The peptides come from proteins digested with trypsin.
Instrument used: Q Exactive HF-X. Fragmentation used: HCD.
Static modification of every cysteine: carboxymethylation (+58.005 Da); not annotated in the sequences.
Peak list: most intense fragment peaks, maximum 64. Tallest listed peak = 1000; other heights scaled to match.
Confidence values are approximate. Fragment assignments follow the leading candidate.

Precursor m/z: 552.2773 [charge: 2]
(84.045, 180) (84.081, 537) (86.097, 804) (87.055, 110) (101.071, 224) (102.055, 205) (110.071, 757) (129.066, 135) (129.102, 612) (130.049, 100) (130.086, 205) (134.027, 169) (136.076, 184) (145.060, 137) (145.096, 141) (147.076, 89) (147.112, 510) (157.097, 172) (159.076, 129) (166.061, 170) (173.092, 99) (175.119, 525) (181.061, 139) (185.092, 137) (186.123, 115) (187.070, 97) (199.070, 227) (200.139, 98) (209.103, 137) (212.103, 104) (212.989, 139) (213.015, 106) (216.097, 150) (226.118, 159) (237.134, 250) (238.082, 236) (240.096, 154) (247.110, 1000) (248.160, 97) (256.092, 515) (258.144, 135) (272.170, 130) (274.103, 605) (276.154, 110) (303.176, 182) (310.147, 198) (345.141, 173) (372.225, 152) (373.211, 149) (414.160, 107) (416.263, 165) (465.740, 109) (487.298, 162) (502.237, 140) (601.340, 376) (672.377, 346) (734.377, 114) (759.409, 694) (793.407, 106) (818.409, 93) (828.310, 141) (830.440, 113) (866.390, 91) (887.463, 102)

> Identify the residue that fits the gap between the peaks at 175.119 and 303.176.
A difference of 128.057 is observed; it matches glutamine (Q), residue mass 128.059.

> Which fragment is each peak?
84.045 Q-NH3 immonium; 86.097 L/I immonium; 87.055 N immonium; 101.071 Q immonium; 102.055 a1; 130.049 b1; 175.119 y1; 199.070 b2-H2O; 216.097 int(SGA); 256.092 b3-H2O; 274.103 b3; 303.176 y2; 345.141 b4; 414.160 b5-H2O; 416.263 y3; 487.298 y4; 601.340 y5; 672.377 y6; 759.409 y7; 830.440 y8; 887.463 y9

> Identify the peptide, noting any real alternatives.
1. [Acetyl]-SSGASANALQR | confident, 99%

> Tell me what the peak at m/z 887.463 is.
m/z 887.463 corresponds to y9, i.e. the last 9 residues (GASANALQR), charge 1+.

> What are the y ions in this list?
y1, y2, y3, y4, y5, y6, y7, y8 and y9.